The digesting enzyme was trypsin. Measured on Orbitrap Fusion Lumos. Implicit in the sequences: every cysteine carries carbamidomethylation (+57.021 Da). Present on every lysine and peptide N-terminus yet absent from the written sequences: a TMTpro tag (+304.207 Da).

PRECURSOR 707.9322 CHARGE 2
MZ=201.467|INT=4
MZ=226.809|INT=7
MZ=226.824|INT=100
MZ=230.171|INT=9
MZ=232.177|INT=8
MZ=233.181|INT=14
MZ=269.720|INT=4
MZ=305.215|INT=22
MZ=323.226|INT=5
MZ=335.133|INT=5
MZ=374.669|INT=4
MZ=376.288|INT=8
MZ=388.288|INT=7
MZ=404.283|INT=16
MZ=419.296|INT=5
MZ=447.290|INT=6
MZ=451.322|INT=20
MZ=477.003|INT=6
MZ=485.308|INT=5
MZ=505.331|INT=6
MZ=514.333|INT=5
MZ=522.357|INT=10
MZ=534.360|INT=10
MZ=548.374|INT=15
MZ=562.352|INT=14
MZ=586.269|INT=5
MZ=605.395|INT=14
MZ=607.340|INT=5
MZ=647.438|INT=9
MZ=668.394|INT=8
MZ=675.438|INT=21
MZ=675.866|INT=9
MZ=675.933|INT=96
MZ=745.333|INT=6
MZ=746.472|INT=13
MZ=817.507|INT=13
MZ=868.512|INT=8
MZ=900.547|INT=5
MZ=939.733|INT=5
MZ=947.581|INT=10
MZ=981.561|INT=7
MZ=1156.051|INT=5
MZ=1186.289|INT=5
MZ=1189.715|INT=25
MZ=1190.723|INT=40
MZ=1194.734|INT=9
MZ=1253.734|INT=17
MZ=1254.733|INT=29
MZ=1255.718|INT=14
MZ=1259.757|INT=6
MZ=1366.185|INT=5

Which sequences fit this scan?
VSAIAAM[Oxidation]K
Confidence: 99%

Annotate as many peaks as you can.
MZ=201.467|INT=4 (?)
MZ=226.809|INT=7 (?)
MZ=226.824|INT=100 (?)
MZ=230.171|INT=9 (?)
MZ=232.177|INT=8 (?)
MZ=233.181|INT=14 (?)
MZ=269.720|INT=4 (?)
MZ=305.215|INT=22 (whole tag)
MZ=323.226|INT=5 (?)
MZ=335.133|INT=5 (?)
MZ=374.669|INT=4 (?)
MZ=376.288|INT=8 (a1)
MZ=388.288|INT=7 (?)
MZ=404.283|INT=16 (b1)
MZ=419.296|INT=5 (?)
MZ=447.290|INT=6 (?)
MZ=451.322|INT=20 (y1)
MZ=477.003|INT=6 (?)
MZ=485.308|INT=5 (?)
MZ=505.331|INT=6 (?)
MZ=514.333|INT=5 (?)
MZ=522.357|INT=10 (?)
MZ=534.360|INT=10 (a3)
MZ=548.374|INT=15 (?)
MZ=562.352|INT=14 (b3)
MZ=586.269|INT=5 (?)
MZ=605.395|INT=14 (y3-CH4SO)
MZ=607.340|INT=5 (?)
MZ=647.438|INT=9 (a4)
MZ=668.394|INT=8 (?)
MZ=675.438|INT=21 (b4)
MZ=675.866|INT=9 (?)
MZ=675.933|INT=96 (parent-CH4SO++)
MZ=745.333|INT=6 (?)
MZ=746.472|INT=13 (b5)
MZ=817.507|INT=13 (b6)
MZ=868.512|INT=8 (?)
MZ=900.547|INT=5 (b7-CH4SO)
MZ=939.733|INT=5 (?)
MZ=947.581|INT=10 (y7-CH4SO)
MZ=981.561|INT=7 (?)
MZ=1156.051|INT=5 (?)
MZ=1186.289|INT=5 (?)
MZ=1189.715|INT=25 (?)
MZ=1190.723|INT=40 (?)
MZ=1194.734|INT=9 (?)
MZ=1253.734|INT=17 (?)
MZ=1254.733|INT=29 (?)
MZ=1255.718|INT=14 (?)
MZ=1259.757|INT=6 (?)
MZ=1366.185|INT=5 (?)

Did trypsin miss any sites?
Missed sites: 0.

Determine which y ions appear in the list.
y1.

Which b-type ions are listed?
b1, b3, b4, b5 and b6.

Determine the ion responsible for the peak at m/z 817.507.
What appears at m/z 817.507 is b6, namely the first 6 residues (VSAIAA), charge 1+.